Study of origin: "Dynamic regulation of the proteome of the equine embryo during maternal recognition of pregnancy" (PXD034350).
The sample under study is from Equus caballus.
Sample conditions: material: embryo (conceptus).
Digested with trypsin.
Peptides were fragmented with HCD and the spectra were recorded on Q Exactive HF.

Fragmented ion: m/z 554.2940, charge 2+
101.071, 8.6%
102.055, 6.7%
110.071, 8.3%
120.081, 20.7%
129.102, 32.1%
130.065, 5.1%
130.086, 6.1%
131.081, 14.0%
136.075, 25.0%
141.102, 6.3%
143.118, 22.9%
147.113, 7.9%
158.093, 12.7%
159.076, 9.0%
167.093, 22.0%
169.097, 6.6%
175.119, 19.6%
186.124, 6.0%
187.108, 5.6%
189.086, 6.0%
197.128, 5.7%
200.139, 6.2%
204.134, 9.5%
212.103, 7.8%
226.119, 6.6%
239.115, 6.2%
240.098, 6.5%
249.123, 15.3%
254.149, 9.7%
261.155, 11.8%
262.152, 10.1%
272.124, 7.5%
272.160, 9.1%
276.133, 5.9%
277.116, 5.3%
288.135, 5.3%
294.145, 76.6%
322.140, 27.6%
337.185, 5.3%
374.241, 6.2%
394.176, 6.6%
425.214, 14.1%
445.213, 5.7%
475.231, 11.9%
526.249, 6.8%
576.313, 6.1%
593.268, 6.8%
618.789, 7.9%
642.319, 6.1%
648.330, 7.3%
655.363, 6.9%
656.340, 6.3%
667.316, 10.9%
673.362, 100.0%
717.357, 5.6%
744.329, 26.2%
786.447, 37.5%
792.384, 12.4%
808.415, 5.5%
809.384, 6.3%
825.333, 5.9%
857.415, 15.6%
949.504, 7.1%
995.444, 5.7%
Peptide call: (cam)-TYLPSQVSR
Estimated confidence: 85%
Mods: carbamidomethylation on the N-terminus
Precursor error: +1.3 ppm
Bonds covered: 6 of 8
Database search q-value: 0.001
Precursor neutral mass: 1106.573 Da
Residues whose order the peaks leave open: S5-V7
Peaks accounted for:
y(1) +R	175.119
y(2) +S	262.152
y(5) +SQV	576.313
y(6) +P	673.362
y(6)(2+)	337.185
y(7) +L	786.447
y(8) +Y	949.504
b(1) +(cam)-T	159.076
b(2) +Y	322.140
y(1)-17	158.093
y(6)-17	656.340
a(1)	131.081
a(2)	294.145
int. VS-18	169.097
int. VS	187.108
Imm-Q	101.071
Imm-Y	136.075